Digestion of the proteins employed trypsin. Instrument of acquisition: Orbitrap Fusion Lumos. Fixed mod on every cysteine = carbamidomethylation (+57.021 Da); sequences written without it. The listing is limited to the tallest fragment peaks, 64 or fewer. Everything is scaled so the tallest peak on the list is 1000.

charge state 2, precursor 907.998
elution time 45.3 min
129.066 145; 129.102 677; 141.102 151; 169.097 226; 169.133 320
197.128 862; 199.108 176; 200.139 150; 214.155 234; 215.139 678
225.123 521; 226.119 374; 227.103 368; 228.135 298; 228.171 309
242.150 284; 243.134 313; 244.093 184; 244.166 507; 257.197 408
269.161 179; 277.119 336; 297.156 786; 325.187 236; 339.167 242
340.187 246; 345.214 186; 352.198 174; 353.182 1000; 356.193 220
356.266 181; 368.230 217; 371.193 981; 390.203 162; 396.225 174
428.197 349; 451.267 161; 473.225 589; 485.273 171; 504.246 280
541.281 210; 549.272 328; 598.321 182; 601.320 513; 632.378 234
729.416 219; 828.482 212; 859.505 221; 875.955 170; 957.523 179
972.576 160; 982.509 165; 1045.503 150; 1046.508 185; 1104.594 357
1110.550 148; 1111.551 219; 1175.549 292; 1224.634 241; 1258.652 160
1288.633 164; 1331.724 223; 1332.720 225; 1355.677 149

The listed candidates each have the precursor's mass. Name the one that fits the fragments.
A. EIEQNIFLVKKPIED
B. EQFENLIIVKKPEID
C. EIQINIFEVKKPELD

Choice C (EIQINIFEVKKPELD).

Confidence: secure
Fragment matches: [(215.14, "a2"), (225.12, "b2-H2O"), (243.13, "b2"), (340.19, "int(PEL)"), (353.18, "b3-H2O"), (356.19, "int(QIN)"), (356.27, "int(VKK)"), (371.19, "b3"), (390.20, "int(IFE)"), (473.23, "y4"), (504.25, "int(NIFE)"), (598.32, "b5"), (601.32, "y5"), (729.42, "y6"), (828.48, "y7"), (957.52, "y8"), (1104.59, "y9"), (1331.72, "y11"), (1332.72, "y11 M+1")]